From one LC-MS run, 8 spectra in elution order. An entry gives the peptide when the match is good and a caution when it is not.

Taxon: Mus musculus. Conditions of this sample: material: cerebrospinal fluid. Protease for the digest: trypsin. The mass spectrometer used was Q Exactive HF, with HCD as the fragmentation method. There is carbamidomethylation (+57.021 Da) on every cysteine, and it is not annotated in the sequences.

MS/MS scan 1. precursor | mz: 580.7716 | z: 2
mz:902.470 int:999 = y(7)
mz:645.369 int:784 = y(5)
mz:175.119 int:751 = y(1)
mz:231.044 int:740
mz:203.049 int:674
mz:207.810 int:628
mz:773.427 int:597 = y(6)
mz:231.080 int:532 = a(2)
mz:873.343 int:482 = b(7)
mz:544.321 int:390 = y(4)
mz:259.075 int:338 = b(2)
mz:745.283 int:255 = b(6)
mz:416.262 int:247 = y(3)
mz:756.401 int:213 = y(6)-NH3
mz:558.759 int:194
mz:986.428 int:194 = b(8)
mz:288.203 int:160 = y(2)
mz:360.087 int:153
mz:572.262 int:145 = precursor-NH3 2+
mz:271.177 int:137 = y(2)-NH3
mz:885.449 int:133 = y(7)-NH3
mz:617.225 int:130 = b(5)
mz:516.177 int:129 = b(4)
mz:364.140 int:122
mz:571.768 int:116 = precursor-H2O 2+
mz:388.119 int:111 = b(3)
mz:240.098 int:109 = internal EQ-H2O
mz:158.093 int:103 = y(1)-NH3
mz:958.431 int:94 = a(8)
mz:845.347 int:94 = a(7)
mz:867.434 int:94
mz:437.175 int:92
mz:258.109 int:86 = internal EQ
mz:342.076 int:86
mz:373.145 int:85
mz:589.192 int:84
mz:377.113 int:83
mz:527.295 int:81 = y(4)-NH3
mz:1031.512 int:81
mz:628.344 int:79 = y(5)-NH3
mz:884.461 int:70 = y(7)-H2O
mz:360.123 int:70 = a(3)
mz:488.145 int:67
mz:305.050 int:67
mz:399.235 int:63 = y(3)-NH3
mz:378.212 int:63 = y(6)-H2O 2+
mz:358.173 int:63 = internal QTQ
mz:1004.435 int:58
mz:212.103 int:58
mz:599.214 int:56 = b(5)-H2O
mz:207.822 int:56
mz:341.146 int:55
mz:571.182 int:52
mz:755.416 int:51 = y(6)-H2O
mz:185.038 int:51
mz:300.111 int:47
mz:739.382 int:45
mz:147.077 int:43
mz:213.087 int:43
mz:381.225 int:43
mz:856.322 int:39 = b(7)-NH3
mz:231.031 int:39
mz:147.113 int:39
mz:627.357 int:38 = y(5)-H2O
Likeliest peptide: M(+15.99)E(-18.01)EQTQQIR
Certainty: 90%

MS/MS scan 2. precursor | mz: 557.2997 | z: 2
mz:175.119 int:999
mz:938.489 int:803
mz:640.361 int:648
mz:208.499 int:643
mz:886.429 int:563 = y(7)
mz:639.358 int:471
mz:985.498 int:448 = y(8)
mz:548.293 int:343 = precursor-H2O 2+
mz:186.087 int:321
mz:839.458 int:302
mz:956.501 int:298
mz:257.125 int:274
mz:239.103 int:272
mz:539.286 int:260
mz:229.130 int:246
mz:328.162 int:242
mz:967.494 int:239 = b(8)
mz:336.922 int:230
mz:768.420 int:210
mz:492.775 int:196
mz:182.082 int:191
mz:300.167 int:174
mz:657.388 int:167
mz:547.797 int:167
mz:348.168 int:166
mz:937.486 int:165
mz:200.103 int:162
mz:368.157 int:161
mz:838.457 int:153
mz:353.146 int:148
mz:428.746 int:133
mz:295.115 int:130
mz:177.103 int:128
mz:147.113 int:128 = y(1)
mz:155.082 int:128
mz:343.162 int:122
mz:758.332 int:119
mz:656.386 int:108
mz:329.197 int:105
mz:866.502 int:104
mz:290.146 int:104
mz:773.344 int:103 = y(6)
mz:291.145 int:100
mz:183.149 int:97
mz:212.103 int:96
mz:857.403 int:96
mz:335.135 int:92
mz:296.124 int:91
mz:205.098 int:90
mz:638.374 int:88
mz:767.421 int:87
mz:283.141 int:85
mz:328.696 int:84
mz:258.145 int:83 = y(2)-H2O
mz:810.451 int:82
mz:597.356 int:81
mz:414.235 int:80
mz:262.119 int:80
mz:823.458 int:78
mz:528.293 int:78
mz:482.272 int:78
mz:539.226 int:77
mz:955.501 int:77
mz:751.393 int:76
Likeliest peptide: KVINDFVEK and a sodium ion in place of a proton (+21.982 Da), position not fixed by the fragments
Certainty: 90%

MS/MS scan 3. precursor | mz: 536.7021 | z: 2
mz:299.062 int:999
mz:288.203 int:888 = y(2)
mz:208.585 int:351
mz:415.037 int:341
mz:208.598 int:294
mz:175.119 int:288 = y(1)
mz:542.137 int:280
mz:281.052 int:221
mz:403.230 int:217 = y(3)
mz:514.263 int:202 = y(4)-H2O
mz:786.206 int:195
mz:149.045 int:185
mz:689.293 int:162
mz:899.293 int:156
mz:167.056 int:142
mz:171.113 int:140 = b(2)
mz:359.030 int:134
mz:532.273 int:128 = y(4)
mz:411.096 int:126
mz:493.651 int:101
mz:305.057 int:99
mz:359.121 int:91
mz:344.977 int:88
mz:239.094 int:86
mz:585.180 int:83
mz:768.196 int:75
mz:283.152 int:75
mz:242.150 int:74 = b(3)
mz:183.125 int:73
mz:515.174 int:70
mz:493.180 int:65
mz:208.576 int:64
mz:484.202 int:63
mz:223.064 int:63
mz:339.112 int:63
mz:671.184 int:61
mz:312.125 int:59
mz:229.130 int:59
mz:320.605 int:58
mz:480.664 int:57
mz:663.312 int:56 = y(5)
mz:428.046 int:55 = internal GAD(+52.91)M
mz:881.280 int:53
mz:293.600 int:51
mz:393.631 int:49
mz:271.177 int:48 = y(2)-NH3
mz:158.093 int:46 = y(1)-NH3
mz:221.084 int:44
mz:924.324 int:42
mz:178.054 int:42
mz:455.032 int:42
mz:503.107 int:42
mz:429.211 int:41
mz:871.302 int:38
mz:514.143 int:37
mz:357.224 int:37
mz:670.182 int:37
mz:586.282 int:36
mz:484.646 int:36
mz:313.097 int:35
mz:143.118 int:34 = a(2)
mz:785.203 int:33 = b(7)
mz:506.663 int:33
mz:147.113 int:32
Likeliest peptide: LGADMEDLR with an iron(III) ion in place of three protons (+52.911 Da); the site is not settled
Certainty: 90%

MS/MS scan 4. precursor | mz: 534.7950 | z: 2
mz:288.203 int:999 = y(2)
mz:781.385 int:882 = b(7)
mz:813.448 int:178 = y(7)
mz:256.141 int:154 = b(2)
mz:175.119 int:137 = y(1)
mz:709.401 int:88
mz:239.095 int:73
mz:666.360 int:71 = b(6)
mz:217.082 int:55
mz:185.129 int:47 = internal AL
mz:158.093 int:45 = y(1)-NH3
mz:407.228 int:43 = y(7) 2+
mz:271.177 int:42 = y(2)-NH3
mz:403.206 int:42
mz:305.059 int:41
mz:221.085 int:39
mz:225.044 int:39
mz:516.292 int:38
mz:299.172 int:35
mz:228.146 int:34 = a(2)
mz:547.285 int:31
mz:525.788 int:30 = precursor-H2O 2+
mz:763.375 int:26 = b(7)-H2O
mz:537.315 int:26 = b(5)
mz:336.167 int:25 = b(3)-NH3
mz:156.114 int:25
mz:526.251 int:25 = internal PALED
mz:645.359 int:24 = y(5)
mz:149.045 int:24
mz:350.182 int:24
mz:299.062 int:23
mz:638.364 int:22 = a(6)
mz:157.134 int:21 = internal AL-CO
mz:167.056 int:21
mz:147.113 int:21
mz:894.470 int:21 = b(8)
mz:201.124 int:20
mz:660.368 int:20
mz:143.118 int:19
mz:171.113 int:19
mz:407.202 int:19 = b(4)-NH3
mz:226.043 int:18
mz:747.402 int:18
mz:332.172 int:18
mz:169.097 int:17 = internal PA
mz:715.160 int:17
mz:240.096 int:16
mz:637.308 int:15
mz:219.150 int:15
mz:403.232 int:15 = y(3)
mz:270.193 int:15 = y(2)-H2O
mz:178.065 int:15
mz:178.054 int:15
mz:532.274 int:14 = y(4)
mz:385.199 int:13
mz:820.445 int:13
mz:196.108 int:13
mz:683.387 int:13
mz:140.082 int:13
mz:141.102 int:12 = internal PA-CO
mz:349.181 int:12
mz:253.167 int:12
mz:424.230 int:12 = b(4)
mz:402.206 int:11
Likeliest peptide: (+27.99)-ARPALEDLR
Certainty: 85%

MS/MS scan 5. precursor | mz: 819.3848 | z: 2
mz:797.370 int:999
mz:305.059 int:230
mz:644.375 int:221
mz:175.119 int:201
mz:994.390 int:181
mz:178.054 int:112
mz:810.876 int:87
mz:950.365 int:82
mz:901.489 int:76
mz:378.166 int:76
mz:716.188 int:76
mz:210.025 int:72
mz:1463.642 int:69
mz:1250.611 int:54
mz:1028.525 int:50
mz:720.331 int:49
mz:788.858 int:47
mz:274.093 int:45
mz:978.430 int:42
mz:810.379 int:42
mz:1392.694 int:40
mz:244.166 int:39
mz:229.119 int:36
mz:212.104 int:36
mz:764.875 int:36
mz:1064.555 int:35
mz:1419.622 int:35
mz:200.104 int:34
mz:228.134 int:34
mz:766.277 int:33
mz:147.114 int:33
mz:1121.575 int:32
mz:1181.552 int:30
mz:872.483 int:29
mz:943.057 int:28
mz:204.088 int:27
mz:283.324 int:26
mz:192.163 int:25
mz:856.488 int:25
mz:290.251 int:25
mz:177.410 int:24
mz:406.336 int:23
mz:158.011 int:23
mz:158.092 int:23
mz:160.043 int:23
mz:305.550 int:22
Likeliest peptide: no confident match

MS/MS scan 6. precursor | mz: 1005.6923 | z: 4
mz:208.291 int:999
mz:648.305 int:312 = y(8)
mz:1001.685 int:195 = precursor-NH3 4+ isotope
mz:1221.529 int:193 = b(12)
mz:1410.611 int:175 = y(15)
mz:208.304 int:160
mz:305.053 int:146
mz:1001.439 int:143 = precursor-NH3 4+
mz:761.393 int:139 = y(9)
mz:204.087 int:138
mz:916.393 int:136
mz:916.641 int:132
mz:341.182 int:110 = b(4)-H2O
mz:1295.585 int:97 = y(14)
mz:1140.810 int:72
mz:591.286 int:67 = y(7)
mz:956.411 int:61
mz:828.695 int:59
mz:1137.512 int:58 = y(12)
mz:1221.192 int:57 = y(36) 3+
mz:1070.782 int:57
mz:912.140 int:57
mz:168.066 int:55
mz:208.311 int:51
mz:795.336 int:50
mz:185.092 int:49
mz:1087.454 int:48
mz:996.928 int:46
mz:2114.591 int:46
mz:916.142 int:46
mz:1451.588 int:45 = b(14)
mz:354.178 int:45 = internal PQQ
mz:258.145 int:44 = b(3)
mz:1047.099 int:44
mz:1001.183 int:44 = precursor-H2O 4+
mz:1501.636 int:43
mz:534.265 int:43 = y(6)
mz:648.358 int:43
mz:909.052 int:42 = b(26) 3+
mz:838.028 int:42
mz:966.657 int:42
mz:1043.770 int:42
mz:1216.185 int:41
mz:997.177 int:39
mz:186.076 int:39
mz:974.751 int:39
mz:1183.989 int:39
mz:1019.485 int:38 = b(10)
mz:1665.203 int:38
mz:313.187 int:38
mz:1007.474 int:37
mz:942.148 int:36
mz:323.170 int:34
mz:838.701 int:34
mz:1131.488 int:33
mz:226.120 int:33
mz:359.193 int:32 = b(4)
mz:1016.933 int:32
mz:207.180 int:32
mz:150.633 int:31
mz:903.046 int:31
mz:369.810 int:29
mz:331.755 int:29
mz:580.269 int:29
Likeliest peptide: VGTTPQQVADSDDDHSEGGLVENHVDGTMNMLGGGSSAGR with a sodium ion in place of a proton (+21.982 Da); the site is not settled
Certainty: 40%

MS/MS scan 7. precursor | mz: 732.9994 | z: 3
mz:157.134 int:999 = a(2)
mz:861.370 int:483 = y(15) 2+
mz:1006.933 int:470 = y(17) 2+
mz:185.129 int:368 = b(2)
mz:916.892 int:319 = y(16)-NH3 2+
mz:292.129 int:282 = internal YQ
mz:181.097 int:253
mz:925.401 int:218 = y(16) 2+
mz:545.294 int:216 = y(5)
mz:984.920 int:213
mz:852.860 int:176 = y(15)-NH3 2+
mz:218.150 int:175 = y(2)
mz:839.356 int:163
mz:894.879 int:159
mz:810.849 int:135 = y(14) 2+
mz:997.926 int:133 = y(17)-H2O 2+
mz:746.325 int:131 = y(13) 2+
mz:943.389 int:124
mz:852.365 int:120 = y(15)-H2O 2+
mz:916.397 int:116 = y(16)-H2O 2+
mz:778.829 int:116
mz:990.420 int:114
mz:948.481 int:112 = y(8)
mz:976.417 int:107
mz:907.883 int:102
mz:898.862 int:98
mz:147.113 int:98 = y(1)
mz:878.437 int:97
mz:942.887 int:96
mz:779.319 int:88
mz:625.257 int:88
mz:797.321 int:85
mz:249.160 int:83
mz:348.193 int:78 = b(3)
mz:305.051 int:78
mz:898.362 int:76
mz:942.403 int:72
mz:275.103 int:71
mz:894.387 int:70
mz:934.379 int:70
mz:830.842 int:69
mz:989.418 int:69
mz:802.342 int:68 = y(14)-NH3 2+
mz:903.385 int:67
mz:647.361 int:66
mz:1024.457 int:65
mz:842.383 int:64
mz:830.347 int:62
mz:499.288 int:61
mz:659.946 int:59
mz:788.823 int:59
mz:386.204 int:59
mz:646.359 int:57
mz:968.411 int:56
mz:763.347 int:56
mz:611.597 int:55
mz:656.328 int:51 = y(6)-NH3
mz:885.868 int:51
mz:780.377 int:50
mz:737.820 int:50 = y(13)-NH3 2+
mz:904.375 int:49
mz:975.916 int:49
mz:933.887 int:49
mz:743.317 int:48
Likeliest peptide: ALYQTEAFTADFQQPTEAK, carrying a calcium ion in place of two protons (+37.947 Da) at an undetermined site
Certainty: 90%

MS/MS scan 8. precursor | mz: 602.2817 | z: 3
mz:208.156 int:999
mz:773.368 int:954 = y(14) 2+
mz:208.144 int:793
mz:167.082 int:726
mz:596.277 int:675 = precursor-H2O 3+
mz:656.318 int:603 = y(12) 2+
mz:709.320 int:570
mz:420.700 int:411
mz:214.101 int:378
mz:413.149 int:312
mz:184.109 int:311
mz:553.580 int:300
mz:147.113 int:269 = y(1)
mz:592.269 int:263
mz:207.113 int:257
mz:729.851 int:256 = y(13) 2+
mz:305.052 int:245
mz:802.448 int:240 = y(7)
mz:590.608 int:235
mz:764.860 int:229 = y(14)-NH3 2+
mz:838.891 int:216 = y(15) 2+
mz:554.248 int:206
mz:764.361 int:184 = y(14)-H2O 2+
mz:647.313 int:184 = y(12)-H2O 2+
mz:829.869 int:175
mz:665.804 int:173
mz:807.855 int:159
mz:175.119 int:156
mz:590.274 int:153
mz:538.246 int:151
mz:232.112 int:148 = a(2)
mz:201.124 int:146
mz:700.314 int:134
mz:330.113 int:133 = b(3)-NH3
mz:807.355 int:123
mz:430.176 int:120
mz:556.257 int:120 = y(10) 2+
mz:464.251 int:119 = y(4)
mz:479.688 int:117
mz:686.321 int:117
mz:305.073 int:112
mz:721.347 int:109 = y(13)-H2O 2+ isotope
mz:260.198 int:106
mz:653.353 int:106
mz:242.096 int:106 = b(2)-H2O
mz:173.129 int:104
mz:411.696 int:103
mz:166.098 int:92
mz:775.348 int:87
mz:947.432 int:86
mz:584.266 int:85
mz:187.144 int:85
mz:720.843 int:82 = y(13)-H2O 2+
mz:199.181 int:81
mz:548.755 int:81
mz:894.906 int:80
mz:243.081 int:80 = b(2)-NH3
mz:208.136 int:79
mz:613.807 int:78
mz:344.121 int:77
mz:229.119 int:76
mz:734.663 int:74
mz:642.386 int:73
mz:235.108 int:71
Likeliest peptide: QMSFSLAAEPIQGPYK with a calcium ion in place of two protons (+37.947 Da) (unlocalised)
Certainty: 90%